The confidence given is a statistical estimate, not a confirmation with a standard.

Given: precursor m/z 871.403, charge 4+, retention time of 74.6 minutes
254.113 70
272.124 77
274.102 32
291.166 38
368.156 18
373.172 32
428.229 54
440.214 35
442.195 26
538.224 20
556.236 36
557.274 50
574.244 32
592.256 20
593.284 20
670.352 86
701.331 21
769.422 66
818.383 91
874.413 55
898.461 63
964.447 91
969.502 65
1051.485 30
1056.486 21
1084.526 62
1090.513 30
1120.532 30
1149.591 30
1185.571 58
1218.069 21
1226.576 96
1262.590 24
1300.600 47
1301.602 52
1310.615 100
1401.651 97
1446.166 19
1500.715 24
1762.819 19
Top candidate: TTSTSNPSSPAPDWYKDFVTDTDAEVLEHSGK
Assignment confidence: firm, 99%
Calculated monoisotopic mass: 3481.5798 Da
Share of listed intensity explained: 74%
Bond coverage: 17 of 31
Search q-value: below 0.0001
From protein: Transcriptional regulator ATRX (Atrx, Q61687)
Location: 1971-2002
Observed mass: 3481.583 Da
Assigned peaks:
- y23^2+, 1310.615
- y13, 1401.651
- y21^2+, 1226.576
- y26^3+, 964.447
- y6, 670.352
- b3-H2O, 272.124
- y7, 769.422
- y9, 969.502
- y8, 898.461
- y10, 1084.526
- y11, 1185.571
- y4, 428.229
- y23-H2O^2+, 1301.602
- y5, 557.274
- y12, 1300.600
- y3, 291.166
- PSSPA internal, 440.214
- b6-H2O, 574.244
- b4-H2O, 373.172
- y19^2+, 1120.532
- y14, 1500.715
- y13^2+, 701.331
- y21-NH3^2+, 1218.069
- y11^2+, 593.284
- b6, 592.256
- y26^2+, 1446.166
- y16, 1762.819

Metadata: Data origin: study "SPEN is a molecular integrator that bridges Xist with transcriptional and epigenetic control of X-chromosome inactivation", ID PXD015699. The sample material stems from Mus musculus. Experimental condition: material: nuclear extract; extract: GFP-trap immunoprecipitate. The proteins had been digested by trypsin. Spectra from Q Exactive HF-X, fragmentation method HCD.